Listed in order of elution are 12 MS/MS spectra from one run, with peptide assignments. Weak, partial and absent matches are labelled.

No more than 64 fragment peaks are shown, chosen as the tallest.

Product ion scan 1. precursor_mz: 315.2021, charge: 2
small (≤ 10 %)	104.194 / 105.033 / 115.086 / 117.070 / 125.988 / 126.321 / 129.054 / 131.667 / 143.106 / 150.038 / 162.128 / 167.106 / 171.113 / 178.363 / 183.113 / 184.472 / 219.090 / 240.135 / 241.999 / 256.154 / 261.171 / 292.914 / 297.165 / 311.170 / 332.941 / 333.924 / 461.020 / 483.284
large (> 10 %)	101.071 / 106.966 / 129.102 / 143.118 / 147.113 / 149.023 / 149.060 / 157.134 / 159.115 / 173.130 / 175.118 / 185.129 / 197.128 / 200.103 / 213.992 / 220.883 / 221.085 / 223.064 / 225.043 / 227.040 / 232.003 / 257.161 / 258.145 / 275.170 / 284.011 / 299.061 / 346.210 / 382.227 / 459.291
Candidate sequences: no peptide assigned

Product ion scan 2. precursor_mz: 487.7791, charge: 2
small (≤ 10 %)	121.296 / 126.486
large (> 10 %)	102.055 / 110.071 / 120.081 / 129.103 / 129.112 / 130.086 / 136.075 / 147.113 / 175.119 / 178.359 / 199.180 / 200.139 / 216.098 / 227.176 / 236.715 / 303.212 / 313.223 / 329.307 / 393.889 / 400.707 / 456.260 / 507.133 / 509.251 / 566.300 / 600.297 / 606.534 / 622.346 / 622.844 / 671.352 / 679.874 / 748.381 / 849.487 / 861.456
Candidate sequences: no confident match

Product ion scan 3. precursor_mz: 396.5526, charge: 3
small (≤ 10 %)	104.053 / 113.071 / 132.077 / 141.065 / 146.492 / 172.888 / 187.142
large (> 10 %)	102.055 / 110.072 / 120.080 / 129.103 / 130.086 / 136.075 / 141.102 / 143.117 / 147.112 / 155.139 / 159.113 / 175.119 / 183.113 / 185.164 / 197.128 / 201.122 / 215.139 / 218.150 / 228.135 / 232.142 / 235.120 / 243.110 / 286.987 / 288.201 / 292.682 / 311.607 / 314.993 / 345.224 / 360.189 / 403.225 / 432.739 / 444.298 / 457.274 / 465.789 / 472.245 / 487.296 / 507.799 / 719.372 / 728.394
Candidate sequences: none found

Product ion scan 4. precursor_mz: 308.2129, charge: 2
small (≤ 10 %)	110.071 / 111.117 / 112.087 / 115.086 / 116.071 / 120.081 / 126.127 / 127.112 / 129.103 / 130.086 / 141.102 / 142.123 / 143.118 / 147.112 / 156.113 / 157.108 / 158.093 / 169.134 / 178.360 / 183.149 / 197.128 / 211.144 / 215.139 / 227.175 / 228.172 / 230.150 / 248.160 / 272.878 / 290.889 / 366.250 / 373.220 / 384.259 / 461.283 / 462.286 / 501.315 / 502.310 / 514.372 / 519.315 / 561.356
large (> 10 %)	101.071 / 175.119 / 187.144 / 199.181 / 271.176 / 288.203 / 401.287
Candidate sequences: none found

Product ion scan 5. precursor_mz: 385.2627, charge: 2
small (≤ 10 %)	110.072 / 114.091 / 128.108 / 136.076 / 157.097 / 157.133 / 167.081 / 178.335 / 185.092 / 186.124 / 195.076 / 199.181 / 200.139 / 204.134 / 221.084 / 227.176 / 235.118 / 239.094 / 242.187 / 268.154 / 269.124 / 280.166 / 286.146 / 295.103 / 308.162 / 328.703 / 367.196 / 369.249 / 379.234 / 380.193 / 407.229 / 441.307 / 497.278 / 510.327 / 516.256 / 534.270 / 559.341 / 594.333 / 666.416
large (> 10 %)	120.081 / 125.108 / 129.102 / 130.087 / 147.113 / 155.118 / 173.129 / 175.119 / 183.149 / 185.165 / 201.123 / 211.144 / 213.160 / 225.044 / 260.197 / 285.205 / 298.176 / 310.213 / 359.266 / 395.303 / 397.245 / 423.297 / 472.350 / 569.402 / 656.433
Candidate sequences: {"LSPLVIK": 0.90}
Fragment assignments: 147.113 [y1], 260.197 [y2], 359.266 [y3], 472.350 [y4], 569.402 [y5], 285.205 [y5++], 656.433 [y6], 201.123 [b2], 298.176 [b3], 510.327 [b5], 129.102 [y1-H2O], 130.087 [y1-NH3], 242.187 [y2-H2O], 280.166 [b3-H2O], 173.129 [a2], 157.097 [internal SP-CO], 167.081 [internal SP-H2O], 183.149 [internal PL-CO], 185.092 [internal SP], 185.165 [internal LV-CO], 211.144 [internal PL], 213.160 [internal LV], 310.213 [internal PLV], 397.245 [internal SPLV], 423.297 [internal PLVI]

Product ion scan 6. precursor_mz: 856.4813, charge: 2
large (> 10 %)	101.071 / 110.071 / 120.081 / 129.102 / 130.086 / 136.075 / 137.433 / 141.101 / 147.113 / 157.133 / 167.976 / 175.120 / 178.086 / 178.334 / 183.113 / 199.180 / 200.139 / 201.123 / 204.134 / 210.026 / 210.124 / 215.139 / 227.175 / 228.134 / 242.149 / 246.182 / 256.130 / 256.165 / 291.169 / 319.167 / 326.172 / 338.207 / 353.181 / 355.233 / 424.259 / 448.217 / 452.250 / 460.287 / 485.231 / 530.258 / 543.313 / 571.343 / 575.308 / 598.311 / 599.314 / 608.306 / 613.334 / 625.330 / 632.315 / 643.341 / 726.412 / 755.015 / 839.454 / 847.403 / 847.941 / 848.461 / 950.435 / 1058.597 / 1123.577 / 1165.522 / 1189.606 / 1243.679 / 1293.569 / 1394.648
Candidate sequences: no confident match

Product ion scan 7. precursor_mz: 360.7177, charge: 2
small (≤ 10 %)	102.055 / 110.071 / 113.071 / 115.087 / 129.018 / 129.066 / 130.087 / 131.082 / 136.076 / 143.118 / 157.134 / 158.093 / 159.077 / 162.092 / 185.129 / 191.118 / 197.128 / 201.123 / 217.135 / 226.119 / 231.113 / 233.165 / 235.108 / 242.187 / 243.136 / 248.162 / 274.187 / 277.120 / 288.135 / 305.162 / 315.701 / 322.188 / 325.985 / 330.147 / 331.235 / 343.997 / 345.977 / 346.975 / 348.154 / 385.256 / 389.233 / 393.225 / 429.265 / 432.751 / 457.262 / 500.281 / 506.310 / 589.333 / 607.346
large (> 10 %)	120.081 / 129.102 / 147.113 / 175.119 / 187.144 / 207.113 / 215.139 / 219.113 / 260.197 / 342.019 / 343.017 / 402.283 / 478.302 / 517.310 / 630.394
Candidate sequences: not identified

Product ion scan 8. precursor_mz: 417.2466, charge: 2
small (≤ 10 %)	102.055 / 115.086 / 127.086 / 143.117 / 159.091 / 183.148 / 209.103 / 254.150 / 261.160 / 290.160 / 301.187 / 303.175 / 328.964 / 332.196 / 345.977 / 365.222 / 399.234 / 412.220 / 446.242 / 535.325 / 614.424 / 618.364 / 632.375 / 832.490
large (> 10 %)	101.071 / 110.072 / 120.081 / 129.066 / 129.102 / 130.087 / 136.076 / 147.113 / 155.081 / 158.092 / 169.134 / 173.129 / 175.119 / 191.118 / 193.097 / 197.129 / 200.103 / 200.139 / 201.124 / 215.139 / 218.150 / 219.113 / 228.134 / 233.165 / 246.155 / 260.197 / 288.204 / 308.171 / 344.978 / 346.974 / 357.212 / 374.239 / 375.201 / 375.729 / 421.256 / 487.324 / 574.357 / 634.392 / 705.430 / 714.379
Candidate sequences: {"GAAFLNIK": 0.95}
Fragment assignments: 147.113 [y1], 260.197 [y2], 374.239 [y3], 487.324 [y4], 634.392 [y5], 705.430 [y6], 129.066 [b2], 200.103 [b3], 129.102 [y1-H2O], 130.087 [y1-NH3], 357.212 [y3-NH3], 101.071 [a2], 332.196 [internal AFL], 375.201 [internal FLN], 446.242 [internal AFLN], 120.081 [imm F]

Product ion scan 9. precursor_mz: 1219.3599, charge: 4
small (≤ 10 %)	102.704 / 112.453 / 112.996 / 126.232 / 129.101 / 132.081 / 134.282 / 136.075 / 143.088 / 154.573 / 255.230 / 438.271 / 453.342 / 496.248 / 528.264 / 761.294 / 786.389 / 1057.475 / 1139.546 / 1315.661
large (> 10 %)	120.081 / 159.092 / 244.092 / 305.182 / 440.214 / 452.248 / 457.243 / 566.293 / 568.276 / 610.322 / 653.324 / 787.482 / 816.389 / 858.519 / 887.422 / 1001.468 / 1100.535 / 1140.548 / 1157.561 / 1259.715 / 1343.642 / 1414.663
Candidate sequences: no confident match

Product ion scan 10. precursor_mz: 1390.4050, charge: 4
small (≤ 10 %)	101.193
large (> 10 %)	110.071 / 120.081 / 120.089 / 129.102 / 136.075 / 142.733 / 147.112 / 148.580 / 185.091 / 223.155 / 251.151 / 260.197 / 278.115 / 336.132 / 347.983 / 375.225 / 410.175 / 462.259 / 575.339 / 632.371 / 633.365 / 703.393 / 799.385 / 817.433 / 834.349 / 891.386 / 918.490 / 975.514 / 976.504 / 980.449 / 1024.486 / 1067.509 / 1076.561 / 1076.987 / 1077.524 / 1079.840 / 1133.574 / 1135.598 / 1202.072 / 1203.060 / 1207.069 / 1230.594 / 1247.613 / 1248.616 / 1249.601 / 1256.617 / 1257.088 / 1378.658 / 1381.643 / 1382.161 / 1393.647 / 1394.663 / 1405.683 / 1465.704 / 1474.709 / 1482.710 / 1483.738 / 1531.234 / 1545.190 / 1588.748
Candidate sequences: unknown

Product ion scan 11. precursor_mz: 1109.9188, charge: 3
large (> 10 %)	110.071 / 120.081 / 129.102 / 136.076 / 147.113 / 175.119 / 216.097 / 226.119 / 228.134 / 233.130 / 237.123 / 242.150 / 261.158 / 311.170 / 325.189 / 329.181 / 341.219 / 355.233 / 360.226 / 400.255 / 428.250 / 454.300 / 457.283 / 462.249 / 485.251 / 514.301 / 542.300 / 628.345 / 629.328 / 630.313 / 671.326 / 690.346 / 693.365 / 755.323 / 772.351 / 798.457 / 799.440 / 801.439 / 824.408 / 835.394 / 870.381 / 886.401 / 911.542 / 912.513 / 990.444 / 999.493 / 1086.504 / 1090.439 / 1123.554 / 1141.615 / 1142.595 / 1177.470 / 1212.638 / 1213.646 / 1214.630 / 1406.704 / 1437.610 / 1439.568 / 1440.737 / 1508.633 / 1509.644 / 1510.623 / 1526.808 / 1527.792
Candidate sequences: unidentified

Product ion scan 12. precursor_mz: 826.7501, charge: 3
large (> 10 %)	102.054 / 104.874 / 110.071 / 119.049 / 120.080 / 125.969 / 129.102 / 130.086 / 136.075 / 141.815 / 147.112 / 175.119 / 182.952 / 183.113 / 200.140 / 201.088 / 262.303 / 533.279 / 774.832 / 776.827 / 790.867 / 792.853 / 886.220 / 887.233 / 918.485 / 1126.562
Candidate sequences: unassigned

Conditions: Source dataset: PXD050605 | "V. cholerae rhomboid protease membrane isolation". Sample origin: Vibrio cholerae O1 biovar El Tor str. N16961. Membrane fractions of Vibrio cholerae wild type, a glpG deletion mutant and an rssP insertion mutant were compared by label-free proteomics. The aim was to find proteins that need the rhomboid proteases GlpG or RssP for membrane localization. Conditions of this sample: strain: N16961; material: membrane fraction; fraction: gel band 10. Proteolysis: trypsin. The experiment used Orbitrap Fusion Lumos as its mass spectrometer.